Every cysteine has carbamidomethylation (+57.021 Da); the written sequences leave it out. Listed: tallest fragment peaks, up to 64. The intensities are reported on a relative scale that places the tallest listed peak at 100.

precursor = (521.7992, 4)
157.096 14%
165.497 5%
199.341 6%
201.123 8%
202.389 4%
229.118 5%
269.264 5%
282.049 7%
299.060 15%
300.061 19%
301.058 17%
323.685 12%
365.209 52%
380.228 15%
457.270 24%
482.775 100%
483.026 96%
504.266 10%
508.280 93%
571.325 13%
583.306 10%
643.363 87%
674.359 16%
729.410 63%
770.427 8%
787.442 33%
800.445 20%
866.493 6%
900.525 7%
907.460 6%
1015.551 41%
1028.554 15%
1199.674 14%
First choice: GVPSRLGYLLDLAPKDLEK
Match confidence: 90%
Modified residues: none
Chemical formula: C95H158N24O28
Error: -0.0 ppm
Share of listed intensity explained: 62%
Organism: Mycolicibacterium smegmatis
Observed mass: 2083.168 Da
Assigned peaks: 504.266 -> y4; 729.410 -> y6 +PK; 365.209 -> y6++; 800.445 -> y7 +A; 457.270 -> y8++ +L; 1028.554 -> y9 +D; 571.325 -> y10++ +L; 643.363 -> y17+++; 482.775 -> y17++++; 157.096 -> b2 +GV; 583.306 -> internal-PKDLE; 674.359 -> internal-PSRLGY; 483.026 -> y17++++ isotope

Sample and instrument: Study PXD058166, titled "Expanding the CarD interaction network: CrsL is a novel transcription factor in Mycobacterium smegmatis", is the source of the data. The specimen is from Mycolicibacterium smegmatis. Sample details: material: cells; genotype: CarD-FLAG; treatment: anhydrotetracycline induction; dose: 1 ng/mL anhydrotetracycline; time: stationary phase (24 h); medium: Middlebrook 7H9 with 0.2% glycerol and 0.05% Tween 80; extract: anti-FLAG immunoprecipitation eluate. The peptides come from proteins digested with trypsin. Instrument: Orbitrap Fusion Lumos, HCD.